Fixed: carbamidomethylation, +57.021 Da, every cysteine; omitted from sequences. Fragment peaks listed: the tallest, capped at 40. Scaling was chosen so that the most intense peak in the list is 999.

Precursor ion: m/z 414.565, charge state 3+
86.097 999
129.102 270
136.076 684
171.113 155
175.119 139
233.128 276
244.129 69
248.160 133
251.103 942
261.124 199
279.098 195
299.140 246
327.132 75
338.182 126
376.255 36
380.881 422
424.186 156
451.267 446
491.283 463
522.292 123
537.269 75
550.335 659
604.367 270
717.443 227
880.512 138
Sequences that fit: {"TPYYLIDKTK": "firm, 99%"}
Theoretical neutral mass: 1240.6703 Da; Intensity explained: 67%; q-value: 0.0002; Source protein: Carboxynorspermidine/carboxyspermidine decarboxylase (nspC, Q88IS0); Residues the ladder does not order: T9-K10
Ion assignments: {"86.097": "Imm-L/I", "129.102": "y1-H2O", "136.076": "Imm-Y", "171.113": "a2", "233.128": "PY-CO internal", "244.129": "DK internal", "248.160": "y2", "261.124": "PY internal", "299.140": "YY-CO internal", "327.132": "YY internal", "376.255": "y3", "380.881": "y9+++", "424.186": "PYY internal", "491.283": "y4", "522.292": "y8++", "537.269": "PYYL internal", "604.367": "y5", "717.443": "y6", "880.512": "y7"}

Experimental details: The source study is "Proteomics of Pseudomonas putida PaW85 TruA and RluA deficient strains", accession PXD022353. The sample comes from Pseudomonas putida KT2440. Experimental condition: strain: PaW85 (KT2440 isogenic); material: whole cells; genotype: rluA deletion; medium: M9 glucose + casamino acids; time: mid-log phase. Proteins were cut into peptides with trypsin. The mass spectrometer used for acquisition was LTQ Orbitrap XL.